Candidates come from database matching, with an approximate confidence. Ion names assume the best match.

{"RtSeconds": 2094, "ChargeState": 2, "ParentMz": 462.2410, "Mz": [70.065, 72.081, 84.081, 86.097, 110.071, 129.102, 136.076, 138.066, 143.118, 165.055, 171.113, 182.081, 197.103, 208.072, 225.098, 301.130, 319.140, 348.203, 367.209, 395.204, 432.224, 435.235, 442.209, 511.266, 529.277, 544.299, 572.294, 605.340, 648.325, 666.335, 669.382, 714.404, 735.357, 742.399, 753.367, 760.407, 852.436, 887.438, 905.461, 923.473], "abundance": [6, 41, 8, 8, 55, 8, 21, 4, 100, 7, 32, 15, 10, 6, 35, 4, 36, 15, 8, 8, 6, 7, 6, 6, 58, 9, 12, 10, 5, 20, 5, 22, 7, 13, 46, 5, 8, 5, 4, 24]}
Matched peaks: y1 at 182.081, y2 at 319.140, y3 at 432.224, y4 at 529.277, y5 at 666.335, y6 at 753.367, y7 at 852.436, b2 at 171.113, b4 at 395.204, b6 at 605.340, b7 at 742.399, y2-H2O at 301.130, y4-H2O at 511.266, y6-H2O at 735.357, a2 at 143.118, a4 at 367.209, a7 at 714.404, p at 923.473, internal-SH-CO at 197.103, internal-SH at 225.098, internal-HPL at 348.203, internal-SHPL at 435.235, immonium P at 70.065, immonium V at 72.081, immonium L/I at 86.097, immonium H at 110.071, immonium Y at 136.076
Sequence: AVSHPLHY, almost certain
Elemental formula: C43H62N12O11
Mass error: +1.5 ppm
Backbone bonds with an ion: 7 of 7
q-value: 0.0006
Source protein: Olfactory receptor 2V1 (OR2V1, Q8NHB1)
Residues the ladder does not order: none

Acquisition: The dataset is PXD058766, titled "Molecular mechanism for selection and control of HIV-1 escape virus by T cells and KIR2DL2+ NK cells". Organisms in this study: Homo sapiens and Human immunodeficiency virus 1. Sample conditions: strain: CD4.221-C*12:02; material: B lymphoblastoid cells; treatment: HIV-1 NL4-3 PolV472A infection; genotype: virus Pol V472A mutant; time: 3 days post infection; extract: HLA class I peptides (W6/32 immunoprecipitation); fraction: odd fraction pool. Note that the peptides were measured with no protease digestion. The mass spectrometer was Q Exactive HF.